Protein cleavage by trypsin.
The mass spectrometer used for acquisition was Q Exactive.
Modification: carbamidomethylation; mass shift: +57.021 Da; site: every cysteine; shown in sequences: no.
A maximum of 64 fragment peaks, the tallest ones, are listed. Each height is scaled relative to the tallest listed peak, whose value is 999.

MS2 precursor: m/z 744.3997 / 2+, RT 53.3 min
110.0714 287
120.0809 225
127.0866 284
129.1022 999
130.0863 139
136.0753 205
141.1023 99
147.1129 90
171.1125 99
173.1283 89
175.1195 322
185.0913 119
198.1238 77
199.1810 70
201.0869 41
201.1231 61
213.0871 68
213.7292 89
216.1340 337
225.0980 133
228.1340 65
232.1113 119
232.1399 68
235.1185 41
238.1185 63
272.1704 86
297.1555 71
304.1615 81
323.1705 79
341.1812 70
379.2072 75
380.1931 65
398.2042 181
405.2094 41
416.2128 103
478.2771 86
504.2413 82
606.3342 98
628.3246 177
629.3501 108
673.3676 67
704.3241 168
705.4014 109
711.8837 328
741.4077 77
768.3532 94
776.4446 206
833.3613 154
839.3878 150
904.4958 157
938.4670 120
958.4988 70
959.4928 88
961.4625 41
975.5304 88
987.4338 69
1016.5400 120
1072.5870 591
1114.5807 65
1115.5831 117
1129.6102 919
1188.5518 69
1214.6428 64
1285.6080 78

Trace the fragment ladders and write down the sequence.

At charge 2+, a precursor m/z of 744.3997 gives a neutral mass of 1486.785 Da.

The y series goes from the C-terminus, and its starting value is water plus a proton (19.018):
y1 175.1195: +156.1017 = R
y2 232.1399: +57.0204 = G
y3 379.2072: +147.0673 = F
y4 478.2771: +99.0699 = V
y5 606.3342: +128.0571 = Q
y6 705.4014: +99.0672 = V
y7 776.4446: +71.0432 = A
y8 904.4958: +128.0512 = Q
y9 975.5304: +71.0346 = A
y10 1072.5870: +97.0566 = P
y11 1129.6102: +57.0232 = G
Final y -> MH+: 358.18 = a gap that this step does not resolve

Partial sequence: [gap 358.18]GPAQAVQVFGR.

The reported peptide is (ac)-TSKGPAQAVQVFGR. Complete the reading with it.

358.18 = (ac)-TSK (calculated 358.185)
Peptide mass: 1486.789 Da (calculated).

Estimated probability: 0.99
Marked peaks:
  120.0809 F immonium
  175.1195 y1
  213.0871 b2-H2O
  232.1399 y2
  297.1555 internal-PAQ
  341.1812 b3-H2O
  379.2072 y3
  398.2042 b4-H2O
  416.2128 b4
  478.2771 y4
  606.3342 y5
  629.3501 y12++
  705.4014 y6
  776.4446 y7
  904.4958 y8
  958.4988 y9-NH3
  975.5304 y9
  1072.5870 y10
  1129.6102 y11